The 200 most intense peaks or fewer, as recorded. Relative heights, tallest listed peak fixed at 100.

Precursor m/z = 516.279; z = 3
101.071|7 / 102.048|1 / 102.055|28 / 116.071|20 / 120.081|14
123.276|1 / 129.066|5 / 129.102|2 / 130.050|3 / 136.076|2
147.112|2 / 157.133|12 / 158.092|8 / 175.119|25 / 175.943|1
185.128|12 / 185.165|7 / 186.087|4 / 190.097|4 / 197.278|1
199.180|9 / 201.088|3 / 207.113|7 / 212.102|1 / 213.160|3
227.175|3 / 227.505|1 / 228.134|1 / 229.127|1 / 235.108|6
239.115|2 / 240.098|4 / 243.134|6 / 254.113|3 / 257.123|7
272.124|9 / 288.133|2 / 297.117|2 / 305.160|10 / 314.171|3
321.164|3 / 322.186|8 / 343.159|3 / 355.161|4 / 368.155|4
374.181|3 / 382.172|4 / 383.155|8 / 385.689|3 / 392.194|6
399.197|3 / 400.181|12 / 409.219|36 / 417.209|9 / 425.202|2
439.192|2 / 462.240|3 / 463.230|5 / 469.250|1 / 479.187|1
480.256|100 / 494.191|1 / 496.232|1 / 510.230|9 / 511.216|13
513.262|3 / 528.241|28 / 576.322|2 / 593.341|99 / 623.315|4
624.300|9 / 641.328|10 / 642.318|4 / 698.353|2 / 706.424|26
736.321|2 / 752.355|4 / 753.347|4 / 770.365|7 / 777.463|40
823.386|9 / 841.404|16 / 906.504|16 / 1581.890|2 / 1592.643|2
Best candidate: QGAE(+14.02)QIEAILASFR
How sure: highly likely, 90%
Alternative assignments: -
Elemental formula: C68H111N19O22 | Calculated monoisotopic mass: 1545.8151 Da | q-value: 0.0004 | From protein: Phosphoglucomutase (pgcA, P18159) | Position in protein: 467-480 | Organism: Bacillus subtilis | Residues whose order the peaks leave open: Q1-G2
Annotated peaks: 101.071 a1, 102.055 immonium E, 120.081 immonium F, 129.066 internal GA, 157.133 internal AI-CO, 158.092 a2, 175.119 y1, 185.128 internal AI, 186.087 b2, 199.180 internal IL-CO, 201.088 internal EA, 207.113 internal SF-CO, 227.175 internal IL, 229.127 a3, 235.108 internal SF, 239.115 b3-H2O, 240.098 b3-NH3, 243.134 internal IE, 254.113 internal E(+14.02)Q-H2O, 257.123 b3, 272.124 internal E(+14.02)Q, 305.160 y2-NH3, 314.171 internal IEA, 322.186 y2, 343.159 internal AE(+14.02)Q, 382.172 b4-H2O, 383.155 b4-NH3, 392.194 y3-NH3, 400.181 b4, 409.219 y3, 462.240 y4-H2O, 463.230 y4-NH3, 480.256 y4, 510.230 b5-H2O, 511.216 b5-NH3, 528.241 b5, 593.341 y5, 623.315 b6-H2O, 624.300 b6-NH3, 641.328 b6, 706.424 y6, 752.355 b7-H2O, 753.347 b7-NH3, 770.365 b7, 777.463 y7, 823.386 b8-H2O, 841.404 b8, 906.504 y8

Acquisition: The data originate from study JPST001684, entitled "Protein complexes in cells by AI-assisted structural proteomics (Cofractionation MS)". Derived from Bacillus subtilis subsp. subtilis str. 168. Sample details: strain: 168. Enzymatic digestion was performed using trypsin. Instrument used: Q Exactive.